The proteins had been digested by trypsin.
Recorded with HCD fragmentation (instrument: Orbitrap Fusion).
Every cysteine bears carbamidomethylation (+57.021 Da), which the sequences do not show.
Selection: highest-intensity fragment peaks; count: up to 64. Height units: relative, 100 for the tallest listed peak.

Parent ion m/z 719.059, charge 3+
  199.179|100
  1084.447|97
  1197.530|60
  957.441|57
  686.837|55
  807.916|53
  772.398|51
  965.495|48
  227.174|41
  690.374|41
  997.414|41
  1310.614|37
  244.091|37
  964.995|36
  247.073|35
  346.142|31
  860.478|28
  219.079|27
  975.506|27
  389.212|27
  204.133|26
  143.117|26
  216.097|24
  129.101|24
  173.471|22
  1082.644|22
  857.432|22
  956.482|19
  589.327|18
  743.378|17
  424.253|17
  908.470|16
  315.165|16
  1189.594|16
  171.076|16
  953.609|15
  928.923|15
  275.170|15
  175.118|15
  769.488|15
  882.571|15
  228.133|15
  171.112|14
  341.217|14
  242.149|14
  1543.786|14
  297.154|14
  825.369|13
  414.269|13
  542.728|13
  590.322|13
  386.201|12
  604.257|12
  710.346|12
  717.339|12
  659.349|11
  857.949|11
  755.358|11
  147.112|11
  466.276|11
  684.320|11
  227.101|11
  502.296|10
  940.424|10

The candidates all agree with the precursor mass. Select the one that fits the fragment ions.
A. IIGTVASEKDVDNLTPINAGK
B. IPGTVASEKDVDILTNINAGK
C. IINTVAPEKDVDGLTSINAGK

Final answer: C, IINTVAPEKDVDGLTSINAGK. b and y ions matched in the spectrum: 7 for A, 5 for B and 17 for C.

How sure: 0.99
Assignments:
| m/z | ion |
|---|---|
| 199.18 | a2 |
| 807.92 | y16^2 |
| 772.40 | y15^2 |
| 965.50 | y19^2 M+1 |
| 227.17 | b2 |
| 690.37 | y7 |
| 965.00 | y19^2 |
| 860.48 | y9 |
| 975.51 | y10 |
| 389.21 | y4 |
| 204.13 | y2 |
| 129.10 | y1-H2O |
| 956.48 | y19-NH3^2 |
| 589.33 | y6 |
| 424.25 | b4-H2O |
| 315.17 | NTV internal |
| 1189.59 | y12 |
| 275.17 | y3 |
| 341.22 | b3 |
| 1543.79 | y15 |
| 297.15 | NTV-H2O internal |
| 386.20 | NTVA internal |
| 659.35 | y13^2 |
| 147.11 | y1 |
| 684.32 | PEKDVD internal |
| 502.30 | y5 |
Further peaks fit a co-eluting peptide: AGLGGSSSDILLSGDDEDYKR [z=3] - y1 175.12, b3 242.15, y3 466.28, y5 710.35, y6 825.37, y8 997.41, y9 1084.45, y10 1197.53, y11 1310.61